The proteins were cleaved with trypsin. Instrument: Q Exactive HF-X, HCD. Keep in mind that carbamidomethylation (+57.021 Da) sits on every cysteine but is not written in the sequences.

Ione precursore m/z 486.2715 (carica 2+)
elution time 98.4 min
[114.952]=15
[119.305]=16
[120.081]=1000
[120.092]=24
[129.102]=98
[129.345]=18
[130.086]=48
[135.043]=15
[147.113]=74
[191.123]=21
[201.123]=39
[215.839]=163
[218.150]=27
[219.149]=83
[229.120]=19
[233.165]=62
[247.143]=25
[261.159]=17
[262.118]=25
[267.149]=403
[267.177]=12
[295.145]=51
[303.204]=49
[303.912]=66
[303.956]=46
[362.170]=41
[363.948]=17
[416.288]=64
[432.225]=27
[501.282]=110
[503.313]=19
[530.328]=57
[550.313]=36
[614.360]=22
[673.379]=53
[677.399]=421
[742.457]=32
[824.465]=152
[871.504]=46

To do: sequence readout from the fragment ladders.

The precursor has m/z 486.2715 and charge 2+, which gives a neutral mass of 970.528 Da.

Here is the y series, read from the C-terminus and starting from water plus a proton (19.018):
y1 147.113: +128.095 = K
y? 303.204: +156.091 = a mass that would fit R, or G + V
y? 416.288: +113.084 = L/I
y? 530.328: +114.040 = N
y? 677.399: +147.071 = F
y? 824.465: +147.066 = F
Last y ion to MH+: 147.07 = F

Partial sequence: FFFNL<gap 156.091>K. I and L are not distinguished.

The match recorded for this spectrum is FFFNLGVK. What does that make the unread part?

156.091 Da is GV, whose residues add up to 156.090.
Peptide mass: 970.528 Da (calculated).

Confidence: 0.99
Fragment assignments: 120.081 = Imm-F, 129.102 = y1-H2O, 130.086 = y1-NH3, 147.113 = y1, 262.118 = internal-FN, 267.149 = a2, 295.145 = b2, 303.204 = y3, 416.288 = y4, 432.225 = internal-FNLG, 530.328 = y5, 677.399 = y6, 824.465 = y7